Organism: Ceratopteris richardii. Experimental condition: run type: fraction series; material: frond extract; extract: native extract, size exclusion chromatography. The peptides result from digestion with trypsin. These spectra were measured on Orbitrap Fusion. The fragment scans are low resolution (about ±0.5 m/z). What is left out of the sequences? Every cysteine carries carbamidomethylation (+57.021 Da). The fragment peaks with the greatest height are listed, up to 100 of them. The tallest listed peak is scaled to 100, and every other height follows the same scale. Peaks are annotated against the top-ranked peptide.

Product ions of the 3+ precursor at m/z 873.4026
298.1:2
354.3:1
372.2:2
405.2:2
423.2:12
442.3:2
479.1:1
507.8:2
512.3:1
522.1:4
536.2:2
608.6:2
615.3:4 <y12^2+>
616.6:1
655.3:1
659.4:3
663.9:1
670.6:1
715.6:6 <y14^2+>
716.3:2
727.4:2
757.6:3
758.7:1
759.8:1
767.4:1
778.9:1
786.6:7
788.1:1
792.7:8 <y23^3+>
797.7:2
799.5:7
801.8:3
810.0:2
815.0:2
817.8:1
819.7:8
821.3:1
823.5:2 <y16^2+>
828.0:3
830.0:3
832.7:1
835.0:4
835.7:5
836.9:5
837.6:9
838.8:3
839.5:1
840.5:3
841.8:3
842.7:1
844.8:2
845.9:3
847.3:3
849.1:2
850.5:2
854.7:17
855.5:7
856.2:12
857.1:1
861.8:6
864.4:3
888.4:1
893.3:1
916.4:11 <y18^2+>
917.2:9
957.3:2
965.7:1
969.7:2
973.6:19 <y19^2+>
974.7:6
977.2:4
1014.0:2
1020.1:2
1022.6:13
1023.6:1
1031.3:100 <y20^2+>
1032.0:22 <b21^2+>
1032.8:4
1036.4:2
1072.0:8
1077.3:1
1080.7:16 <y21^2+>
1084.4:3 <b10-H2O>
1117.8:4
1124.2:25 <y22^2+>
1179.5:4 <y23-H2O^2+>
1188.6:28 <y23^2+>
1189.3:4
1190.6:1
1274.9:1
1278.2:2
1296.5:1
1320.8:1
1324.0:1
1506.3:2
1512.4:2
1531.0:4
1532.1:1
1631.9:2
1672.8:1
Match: EIESVDNGEESSISAGNASADRPQR (99%)
Elemental formula: C103H168N34O46
Calculated monoisotopic mass: 2617.1852 Da
Mass error: +0.3 ppm
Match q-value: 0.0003
Protein match: Uncharacterized protein (KP509_34G001900, A0A8T2QI90)
Order not fixed by the main ion series: E1-I2, G8-E9, E10-S11, S12-I13, S14-D21, R22-R25